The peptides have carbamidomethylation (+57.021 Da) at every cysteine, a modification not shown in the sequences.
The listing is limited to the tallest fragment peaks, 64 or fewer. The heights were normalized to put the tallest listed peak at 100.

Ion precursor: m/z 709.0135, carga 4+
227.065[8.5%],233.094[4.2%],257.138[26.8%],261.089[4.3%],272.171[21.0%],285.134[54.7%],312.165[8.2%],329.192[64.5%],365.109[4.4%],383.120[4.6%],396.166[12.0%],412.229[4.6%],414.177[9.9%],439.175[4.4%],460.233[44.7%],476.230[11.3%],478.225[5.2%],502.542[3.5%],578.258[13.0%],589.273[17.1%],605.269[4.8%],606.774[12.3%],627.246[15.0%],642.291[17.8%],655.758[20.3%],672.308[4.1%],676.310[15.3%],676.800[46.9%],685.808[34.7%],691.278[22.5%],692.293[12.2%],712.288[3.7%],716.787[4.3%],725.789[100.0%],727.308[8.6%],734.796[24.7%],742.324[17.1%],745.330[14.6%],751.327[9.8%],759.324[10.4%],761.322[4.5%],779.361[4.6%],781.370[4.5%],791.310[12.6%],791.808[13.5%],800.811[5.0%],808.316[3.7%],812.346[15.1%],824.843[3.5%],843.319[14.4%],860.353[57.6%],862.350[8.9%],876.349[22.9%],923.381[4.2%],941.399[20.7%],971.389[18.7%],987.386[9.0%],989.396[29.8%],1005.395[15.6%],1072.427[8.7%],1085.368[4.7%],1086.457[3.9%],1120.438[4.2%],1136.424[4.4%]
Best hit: HFESTGRAS(ph)AEGASMM(ox)EDS(ph)SEMGPR (tentative, 45%); HFES(ph)TGRASAEGASMM(ox)EDS(ph)SEMGPR (tentative, 40%); HFEST(ph)GRASAEGASMM(ox)EDS(ph)SEMGPR (speculative, 10%)
Positional isomers that this scan does not fully resolve.
Observed mass: 2832.025 Da
Fragment matches (top candidate):
233.094  internal-EM-CO
257.138  a2
261.089  internal-EM
272.171  y2
285.134  b2
312.165  y3-NH3
329.192  y3
396.166  b3-H2O
414.177  b3
460.233  y4
478.225  b9-H3PO4^2+
578.258  b11-H3PO4^2+
589.273  y5
606.774  b12-H3PO4^2+
627.246  b11^2+
642.291  b13-H3PO4^2+
655.758  b12^2+
676.310  y6
685.808  b14-H3PO4^2+
691.278  b13^2+
725.789  b14-H2O^2+
734.796  b14^2+
745.330  y7-H3PO4
751.327  b15-H3PO4^2+
791.310  b15-H2O^2+
791.808  b15-NH3^2+
824.843  b16-H3PO4^2+
860.353  y8-H3PO4
989.396  y9-H3PO4
1136.424  y10-H3PO4

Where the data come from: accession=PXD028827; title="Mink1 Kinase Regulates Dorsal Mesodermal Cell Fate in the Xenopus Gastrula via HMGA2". Material from Xenopus tropicalis was analysed. Recorded for this sample: material: whole embryo lysate, soluble fraction; genotype: wild type; treatment: uninjected control; time: stage 12. These spectra were measured on LTQ Orbitrap Elite.